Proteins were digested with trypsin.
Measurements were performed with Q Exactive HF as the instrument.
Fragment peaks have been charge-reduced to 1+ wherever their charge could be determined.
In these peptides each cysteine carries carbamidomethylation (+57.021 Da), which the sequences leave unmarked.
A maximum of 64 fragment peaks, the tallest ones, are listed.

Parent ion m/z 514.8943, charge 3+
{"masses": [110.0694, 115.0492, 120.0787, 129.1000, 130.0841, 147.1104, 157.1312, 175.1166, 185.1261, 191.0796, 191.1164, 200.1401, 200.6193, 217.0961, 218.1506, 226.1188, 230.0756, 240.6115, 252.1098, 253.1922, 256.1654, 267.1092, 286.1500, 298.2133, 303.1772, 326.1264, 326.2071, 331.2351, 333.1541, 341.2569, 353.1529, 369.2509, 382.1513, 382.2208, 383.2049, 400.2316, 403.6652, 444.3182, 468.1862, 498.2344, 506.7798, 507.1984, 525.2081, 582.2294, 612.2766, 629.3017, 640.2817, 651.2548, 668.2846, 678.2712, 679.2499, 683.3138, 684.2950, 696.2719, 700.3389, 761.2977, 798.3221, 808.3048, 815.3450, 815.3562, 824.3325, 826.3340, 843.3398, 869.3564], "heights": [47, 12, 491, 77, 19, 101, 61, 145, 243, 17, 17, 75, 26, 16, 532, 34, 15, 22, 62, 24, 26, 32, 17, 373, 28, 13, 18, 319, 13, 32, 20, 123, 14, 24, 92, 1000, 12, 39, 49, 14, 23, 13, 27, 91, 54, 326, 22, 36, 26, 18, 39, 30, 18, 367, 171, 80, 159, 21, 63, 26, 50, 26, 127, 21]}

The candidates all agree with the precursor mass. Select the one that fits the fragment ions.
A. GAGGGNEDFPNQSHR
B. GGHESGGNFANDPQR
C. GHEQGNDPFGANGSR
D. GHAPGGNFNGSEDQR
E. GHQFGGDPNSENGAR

B, GGHESGGNFANDPQR. Matching the b and y ions to the spectrum gives 1 for A, 14 for B, 1 for C, 2 for D and 2 for E.

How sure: secure, 99%
Fragment annotation: 110.0694 is imm(H), 115.0492 is b2, 120.0787 is imm(F), 175.1166 is y1, 191.0796 is b4^2, 200.6193 is y3^2, 226.1188 is int. PQ, 230.0756 is int. ND, 252.1098 is b3, 267.1092 is int. HE, 286.1500 is y2-NH3, 303.1772 is y2, 333.1541 is int. NFA, 382.2208 is y3-H2O, 383.2049 is y3-NH3, 400.2316 is y3, 468.1862 is b5, 498.2344 is y4-NH3, 507.1984 is b6-H2O, 525.2081 is b6, 582.2294 is b7, 612.2766 is y5-NH3, 629.3017 is y5, 679.2499 is b8-NH3, 683.3138 is y6-NH3, 696.2719 is b8, 700.3389 is y6, 815.3450 is a9, 843.3398 is b9